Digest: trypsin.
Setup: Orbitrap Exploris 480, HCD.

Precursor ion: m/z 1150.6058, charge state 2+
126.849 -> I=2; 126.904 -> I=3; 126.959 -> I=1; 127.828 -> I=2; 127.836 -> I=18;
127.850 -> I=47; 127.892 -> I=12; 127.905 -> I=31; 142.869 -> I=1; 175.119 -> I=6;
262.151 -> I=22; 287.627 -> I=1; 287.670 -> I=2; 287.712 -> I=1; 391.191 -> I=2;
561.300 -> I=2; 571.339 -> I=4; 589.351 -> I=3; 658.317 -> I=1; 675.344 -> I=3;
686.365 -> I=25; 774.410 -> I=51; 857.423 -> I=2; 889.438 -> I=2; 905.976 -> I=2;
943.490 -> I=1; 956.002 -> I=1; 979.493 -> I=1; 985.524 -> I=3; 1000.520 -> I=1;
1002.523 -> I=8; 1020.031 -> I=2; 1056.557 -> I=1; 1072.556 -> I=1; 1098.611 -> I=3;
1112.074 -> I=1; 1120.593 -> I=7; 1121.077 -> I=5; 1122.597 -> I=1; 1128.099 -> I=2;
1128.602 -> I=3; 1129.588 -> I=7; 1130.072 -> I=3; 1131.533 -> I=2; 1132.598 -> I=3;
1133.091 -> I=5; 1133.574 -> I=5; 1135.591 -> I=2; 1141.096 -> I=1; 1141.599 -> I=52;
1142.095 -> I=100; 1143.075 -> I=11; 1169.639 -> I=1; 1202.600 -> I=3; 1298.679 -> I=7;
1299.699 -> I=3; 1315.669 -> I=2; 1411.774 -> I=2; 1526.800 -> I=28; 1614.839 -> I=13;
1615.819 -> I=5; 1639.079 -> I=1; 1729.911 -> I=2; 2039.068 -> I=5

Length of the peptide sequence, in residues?
A total of 21 residues.

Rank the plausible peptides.
LAVMRDGNKIAELDVNAVESR
Confidence: 99%

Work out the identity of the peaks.
y1 at 175.119; y2 at 262.151; y3 at 391.191; y5 at 561.300; y6 at 675.344; y7 at 774.410; y8 at 889.438; y9 at 1002.523; y11 at 1202.600; y15 at 1614.839; y17 2+ at 943.490; b5 at 571.339; b6 at 686.365; b8 at 857.423; b9 at 985.524; b10 at 1098.611; b11 at 1169.639; b12 at 1298.679; b13 at 1411.774; b14 at 1526.800; b17 2+ at 905.976; b19 at 2039.068; b19 2+ at 1020.031; y6-NH3 at 658.317; precursor-H2O 2+ at 1141.599; precursor-NH3 2+ at 1142.095

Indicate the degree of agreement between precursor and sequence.
The calculated m/z comes out at 1150.6050, for an error of +0.7 ppm.

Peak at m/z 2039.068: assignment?
The ion observed at m/z 2039.068 is b19. It represents the first 19 residues (LAVMRDGNKIAELDVNAVE), charge 1+.

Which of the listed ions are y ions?
y1, y2, y3, y5, y6, y7, y8, y9, y11, y15 and y17.

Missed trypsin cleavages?
After R5 and K9; 2 in total.